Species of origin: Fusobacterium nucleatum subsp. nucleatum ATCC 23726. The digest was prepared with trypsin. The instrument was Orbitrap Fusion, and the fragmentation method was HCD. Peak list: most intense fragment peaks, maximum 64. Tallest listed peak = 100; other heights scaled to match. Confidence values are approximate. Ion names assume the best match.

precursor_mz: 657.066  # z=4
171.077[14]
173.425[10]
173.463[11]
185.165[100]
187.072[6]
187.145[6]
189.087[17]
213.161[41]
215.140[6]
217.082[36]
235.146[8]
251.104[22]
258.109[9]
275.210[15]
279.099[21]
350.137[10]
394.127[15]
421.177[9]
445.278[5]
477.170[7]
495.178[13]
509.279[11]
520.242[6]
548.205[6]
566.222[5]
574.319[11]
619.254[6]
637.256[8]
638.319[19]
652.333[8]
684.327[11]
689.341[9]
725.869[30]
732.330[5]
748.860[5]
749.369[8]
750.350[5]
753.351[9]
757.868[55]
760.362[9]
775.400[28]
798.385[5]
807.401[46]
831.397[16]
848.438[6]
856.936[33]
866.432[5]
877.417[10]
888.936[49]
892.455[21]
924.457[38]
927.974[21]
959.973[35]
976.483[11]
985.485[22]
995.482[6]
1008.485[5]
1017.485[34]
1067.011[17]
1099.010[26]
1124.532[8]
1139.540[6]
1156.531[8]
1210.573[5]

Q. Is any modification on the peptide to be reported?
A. Yes. Reportable: oxidation on M20.

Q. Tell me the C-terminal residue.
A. Lysine, i.e. K.

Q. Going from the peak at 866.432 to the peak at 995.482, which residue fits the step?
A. Observed 129.050, residue mass 129.043, matched to glutamate (E).

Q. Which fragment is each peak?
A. a2 = 185.17, int. DA = 187.07, int. LT-28 = 187.15, int. TD-28 = 189.09, b2 = 213.16, int. LT = 215.14, int. TD = 217.08, int. DY-28 = 251.10, int. DAA = 258.11, y2 = 275.21, int. DY = 279.10, int. YDA = 350.14, int. DYD = 394.13, int. YDAA = 421.18, y4-64 = 445.28, int. TDYD = 495.18, y4 = 509.28, y5 = 638.32, y11-64^2 = 652.33, y11^2 = 684.33, y12-64^2 = 725.87, y12-18^2 = 748.86, b13-18^2 = 749.37, y6 = 753.35, y12^2 = 757.87, b7-18 = 760.36, y13-64^2 = 775.40, y13-18^2 = 798.39, y13^2 = 807.40, b8-18 = 831.40, y7-18 = 848.44, y14-64^2 = 856.94, y7 = 866.43, y14^2 = 888.94, y15-64^2 = 892.46, y15^2 = 924.46, y16-64^2 = 927.97, y16^2 = 959.97, b17-18^2 = 985.49, y8 = 995.48, y17-18^2 = 1008.49, y17^2 = 1017.49, y18-64^2 = 1067.01, y18^2 = 1099.01, y19-64^2 = 1124.53, y19^2 = 1156.53

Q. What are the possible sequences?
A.
1. VLTDYDAAYVFTRDELDESM(+15.99)KK, 0.99

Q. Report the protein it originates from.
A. UDP-N-acetylglucosamine--N-acetylmuramyl-(pentapeptide) pyrophosphoryl-undecaprenol N-acetylglucosamine transferase (murG, D5RBB2), residues 297 to 318.

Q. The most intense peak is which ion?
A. Peak at m/z 185.165, assigned a2: the first 2 residues (VL), charge 1+, minus CO.

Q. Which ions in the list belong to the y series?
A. y2, y4, y5, y6, y7, y8, y11, y12, y13, y14, y15, y16, y17, y18 and y19.

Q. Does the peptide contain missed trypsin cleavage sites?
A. The sequence shows 2: after R13 and K21.